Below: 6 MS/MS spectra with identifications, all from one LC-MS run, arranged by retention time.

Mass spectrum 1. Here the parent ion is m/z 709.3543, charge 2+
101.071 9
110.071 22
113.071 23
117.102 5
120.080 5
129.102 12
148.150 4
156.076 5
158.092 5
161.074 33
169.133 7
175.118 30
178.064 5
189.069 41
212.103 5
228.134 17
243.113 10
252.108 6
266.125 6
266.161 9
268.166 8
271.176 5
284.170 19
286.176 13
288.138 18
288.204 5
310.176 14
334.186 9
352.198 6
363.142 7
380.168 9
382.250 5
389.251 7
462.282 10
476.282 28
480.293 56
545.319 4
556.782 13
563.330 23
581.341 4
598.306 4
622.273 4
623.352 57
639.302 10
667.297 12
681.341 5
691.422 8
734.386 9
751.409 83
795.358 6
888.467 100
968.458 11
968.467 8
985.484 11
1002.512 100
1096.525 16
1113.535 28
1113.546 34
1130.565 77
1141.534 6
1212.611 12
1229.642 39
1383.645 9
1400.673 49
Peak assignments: y1 (175.118); y2 (288.204); y3 (389.251); y4 (476.282); y5 (623.352); y6 (751.409); y7 (888.467); y8 (1002.512); y9 (1130.565); y10 (1229.642); b2 (189.069); b3 (288.138); b6 (667.297); b7 (795.358); y1-NH3 (158.092); y2-NH3 (271.176); y6-NH3 (734.386); y8-NH3 (985.484); y9-NH3 (1113.546); y9-H2O++ (556.782); y10-NH3 (1212.611); a2 (161.074); a6 (639.302); int(VQ) (228.134); int(NH) (252.108); int(HQ) (266.125); int(QNH) (380.168); immonium Q (101.071); immonium H (110.071); immonium F (120.080)
Peptide candidates:
1. GMVQNHQFSTLR (firm, 99%)

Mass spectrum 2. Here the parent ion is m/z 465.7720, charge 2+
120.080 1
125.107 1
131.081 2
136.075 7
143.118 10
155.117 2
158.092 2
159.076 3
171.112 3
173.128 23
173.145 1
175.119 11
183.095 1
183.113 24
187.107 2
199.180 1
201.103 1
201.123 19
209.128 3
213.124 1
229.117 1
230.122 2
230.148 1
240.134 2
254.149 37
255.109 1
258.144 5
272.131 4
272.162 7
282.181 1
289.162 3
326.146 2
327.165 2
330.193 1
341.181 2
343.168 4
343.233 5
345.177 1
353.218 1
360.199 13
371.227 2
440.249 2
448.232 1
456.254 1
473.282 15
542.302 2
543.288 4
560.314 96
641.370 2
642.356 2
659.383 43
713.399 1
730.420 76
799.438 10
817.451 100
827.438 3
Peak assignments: y1 (175.119); y2 (289.162); y3 (360.199); y4 (473.282); y5 (560.314); y6 (659.383); y6++ (330.193); y7 (730.420); y8 (817.451); b2 (201.123); b3 (272.162); b4 (371.227); y1-NH3 (158.092); y2-NH3 (272.131); y3-NH3 (343.168); y4-NH3 (456.254); y5-H2O (542.302); y5-NH3 (543.288); y6-H2O (641.370); y6-NH3 (642.356); y7-NH3 (713.399); y8-H2O (799.438); b2-H2O (183.113); b3-H2O (254.149); b4-H2O (353.218); b5-H2O (440.249); a2 (173.128); a4 (343.233); int(SA-CO) (131.081); int(AV-CO) (143.118); int(SA) (159.076); int(AV) (171.112); int(VS) (187.107); int(SAV-H2O) (240.134); int(SAV) (258.144); int(SAVS) (345.177)
Peptide candidates:
1. ISAVSLANR (firm, 99%)

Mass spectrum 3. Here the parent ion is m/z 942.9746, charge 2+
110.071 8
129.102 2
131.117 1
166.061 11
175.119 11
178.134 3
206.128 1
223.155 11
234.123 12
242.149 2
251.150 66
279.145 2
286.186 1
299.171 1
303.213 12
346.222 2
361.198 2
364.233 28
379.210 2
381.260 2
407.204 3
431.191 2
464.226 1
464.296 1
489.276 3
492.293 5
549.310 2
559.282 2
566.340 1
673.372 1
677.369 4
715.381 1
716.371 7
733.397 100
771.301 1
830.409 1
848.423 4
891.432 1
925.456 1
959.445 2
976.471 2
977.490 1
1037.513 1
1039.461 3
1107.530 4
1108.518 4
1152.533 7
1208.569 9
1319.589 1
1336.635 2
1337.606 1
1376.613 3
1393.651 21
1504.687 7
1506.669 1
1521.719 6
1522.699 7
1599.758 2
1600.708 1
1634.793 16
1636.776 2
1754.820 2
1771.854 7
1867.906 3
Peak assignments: y1 (175.119); y2 (303.213); y4 (489.276); y6 (733.397); y7 (848.423); y8 (976.471); y9 (1107.530); y10 (1208.569); y11 (1336.635); y12 (1393.651); y13 (1521.719); y14 (1634.793); y15 (1771.854); b2 (251.150); b3 (364.233); b4 (492.293); b5 (549.310); b6 (677.369); b9 (1037.513); b10 (1152.533); y2-NH3 (286.186); y6-H2O (715.381); y6-NH3 (716.371); y7-H2O (830.409); y8-NH3 (959.445); y11-NH3 (1319.589); y12-NH3 (1376.613); y13-NH3 (1504.687); y15-NH3 (1754.820); b3-H2O (346.222); a2 (223.155); a4 (464.296); int(LQ) (242.149); int(LQG) (299.171); int(HLQ) (379.210); int(PFGE) (431.191); int(PFGEK) (559.282); immonium H (110.071)
Peptide candidates:
1. LHLQGQTMQDPFGEKR (firm, 99%)

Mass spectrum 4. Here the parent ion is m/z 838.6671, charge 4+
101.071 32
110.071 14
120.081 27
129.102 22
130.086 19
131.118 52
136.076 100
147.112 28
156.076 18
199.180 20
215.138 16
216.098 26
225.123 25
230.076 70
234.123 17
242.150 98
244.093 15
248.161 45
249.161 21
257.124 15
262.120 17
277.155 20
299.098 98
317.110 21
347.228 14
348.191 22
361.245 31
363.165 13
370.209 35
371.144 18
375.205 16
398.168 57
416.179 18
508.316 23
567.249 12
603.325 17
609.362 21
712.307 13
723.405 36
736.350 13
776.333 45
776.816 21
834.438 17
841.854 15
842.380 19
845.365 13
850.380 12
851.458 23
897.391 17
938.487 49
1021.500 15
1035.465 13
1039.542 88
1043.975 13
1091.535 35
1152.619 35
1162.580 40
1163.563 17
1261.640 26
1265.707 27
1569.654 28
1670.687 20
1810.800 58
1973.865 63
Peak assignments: y1 (147.112); y2 (248.161); y3 (361.245); y4 (508.316); y5 (609.362); y6 (723.405); y7 (851.458); y8 (938.487); y9 (1039.542); y10 (1152.619); y11 (1265.707); b2 (242.150); b3 (370.209); b15 (1810.800); b16 (1973.865); b17++ (1043.975); y1-H2O (129.102); y1-NH3 (130.086); y7-NH3 (834.438); b2-NH3 (225.123); b15-NH3++ (897.391); b17-NH3++ (1035.465); int(LT) (215.138); int(SQ) (216.098); int(EN) (244.093); int(YL-CO) (249.161); int(QQ) (257.124); int(YL) (277.155); int(NTF) (363.165); immonium Q (101.071); immonium H (110.071); immonium F (120.081); immonium Y (136.076)
Peptide candidates:
1. IQQMEAQHDKTENEQYLLLTSQNTFLTK (firm, 99%)

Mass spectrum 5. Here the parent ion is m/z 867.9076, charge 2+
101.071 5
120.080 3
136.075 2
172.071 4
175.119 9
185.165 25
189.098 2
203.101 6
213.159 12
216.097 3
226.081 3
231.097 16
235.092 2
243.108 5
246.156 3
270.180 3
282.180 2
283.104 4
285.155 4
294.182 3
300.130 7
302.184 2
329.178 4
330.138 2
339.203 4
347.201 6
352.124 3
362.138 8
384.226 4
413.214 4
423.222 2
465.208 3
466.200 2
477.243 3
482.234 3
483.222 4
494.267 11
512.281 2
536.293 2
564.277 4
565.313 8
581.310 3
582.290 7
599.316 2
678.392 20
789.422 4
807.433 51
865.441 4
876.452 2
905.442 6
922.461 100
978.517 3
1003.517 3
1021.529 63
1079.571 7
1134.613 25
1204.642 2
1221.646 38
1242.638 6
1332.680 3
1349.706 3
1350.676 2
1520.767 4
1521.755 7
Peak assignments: y2 (294.182); y3 (423.222); y7 (865.441); y8 (978.517); y9 (1079.571); y10 (1242.638); b2 (231.097); b3 (362.138); a2 (203.101); immonium Q (101.071); immonium F (120.080); immonium Y (136.075)
Peptide candidates:
1. TEMMYTINSQLEFK (good, 90%)

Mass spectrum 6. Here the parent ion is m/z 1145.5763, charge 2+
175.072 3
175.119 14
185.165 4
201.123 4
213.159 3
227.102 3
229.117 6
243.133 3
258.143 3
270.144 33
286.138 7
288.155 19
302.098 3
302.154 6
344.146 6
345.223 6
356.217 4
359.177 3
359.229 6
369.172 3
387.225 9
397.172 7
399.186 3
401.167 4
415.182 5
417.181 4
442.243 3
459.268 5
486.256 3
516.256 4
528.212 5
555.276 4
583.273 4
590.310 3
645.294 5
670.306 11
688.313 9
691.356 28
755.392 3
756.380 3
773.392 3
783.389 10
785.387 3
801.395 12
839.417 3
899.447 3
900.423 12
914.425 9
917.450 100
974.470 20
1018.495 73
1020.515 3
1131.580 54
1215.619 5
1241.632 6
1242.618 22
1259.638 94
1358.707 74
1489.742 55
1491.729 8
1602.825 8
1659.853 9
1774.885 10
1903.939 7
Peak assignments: y1 (175.119); y3 (345.223); y4 (459.268); y5 (590.310); y6 (691.356); y8 (917.450); y9 (1018.495); y10 (1131.580); y11 (1259.638); y12 (1358.707); y13 (1489.742); y14 (1602.825); y15 (1659.853); y16 (1774.885); y17 (1903.939); b2 (175.072); b3 (288.155); b4 (387.225); b7 (688.313); b8 (801.395); y4-NH3 (442.243); y8-H2O (899.447); y8-NH3 (900.423); y11-H2O (1241.632); y11-NH3 (1242.618); b3-H2O (270.144); b7-H2O (670.306); b8-H2O (783.389); b9-H2O (914.425); a4 (359.229); int(IV-CO) (185.165); int(SI) (201.123); int(IV) (213.159); int(PE) (227.102); int(VE) (229.117); int(DGL) (286.138); int(EDG) (302.098); int(GLM) (302.154); int(VED) (344.146); int(MVQ) (359.177); int(VEDG) (401.167); int(EDGL) (415.182); int(DGLM) (417.181)
Peptide candidates:
1. SSIVEDGLMVQITPETMNGLR (firm, 99%)

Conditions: Recorded for this sample: material: cells. Proteins were proteolysed with trypsin. Analysis was carried out on Orbitrap Fusion Lumos.